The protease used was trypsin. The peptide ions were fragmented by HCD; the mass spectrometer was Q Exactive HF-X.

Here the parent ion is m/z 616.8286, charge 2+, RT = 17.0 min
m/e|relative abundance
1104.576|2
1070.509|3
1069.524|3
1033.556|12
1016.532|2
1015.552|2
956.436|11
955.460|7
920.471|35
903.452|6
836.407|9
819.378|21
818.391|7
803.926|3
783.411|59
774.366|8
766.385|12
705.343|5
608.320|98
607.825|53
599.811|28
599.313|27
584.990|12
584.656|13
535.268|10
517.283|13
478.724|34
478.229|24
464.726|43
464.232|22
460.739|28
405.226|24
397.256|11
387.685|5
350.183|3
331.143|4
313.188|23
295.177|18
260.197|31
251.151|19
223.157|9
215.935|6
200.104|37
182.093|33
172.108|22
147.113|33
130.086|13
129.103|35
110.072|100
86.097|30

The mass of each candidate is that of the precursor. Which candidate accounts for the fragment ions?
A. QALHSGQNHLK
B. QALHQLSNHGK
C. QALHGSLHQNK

A; QALHSGQNHLK. b and y ions matched to peaks: 11 for A, 9 for B and 9 for C.

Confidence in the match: 0.99
Marked peaks:
* 147.113 = y1
* 260.197 = y2
* 397.256 = y3
* 783.411 = y7
* 920.471 = y8
* 460.739 = y8²⁺
* 1033.556 = y9
* 517.283 = y9²⁺
* 200.104 = b2
* 313.188 = b3
* 836.407 = b8
* 129.103 = y1-H2O
* 130.086 = y1-NH3
* 766.385 = y7-NH3
* 903.452 = y8-NH3
* 1015.552 = y9-H2O
* 1016.532 = y9-NH3
* 182.093 = b2-H2O
* 295.177 = b3-H2O
* 818.391 = b8-H2O
* 819.378 = b8-NH3
* 955.460 = b9-H2O
* 956.436 = b9-NH3
* 478.229 = b9-H2O²⁺
* 478.724 = b9-NH3²⁺
* 1069.524 = b10-NH3
* 535.268 = b10-NH3²⁺
* 172.108 = a2
* 607.825 = parent-H2O²⁺
* 608.320 = parent-NH3²⁺
* 223.157 = internal LH-CO
* 251.151 = internal LH
* 86.097 = imm L/I
* 110.072 = imm H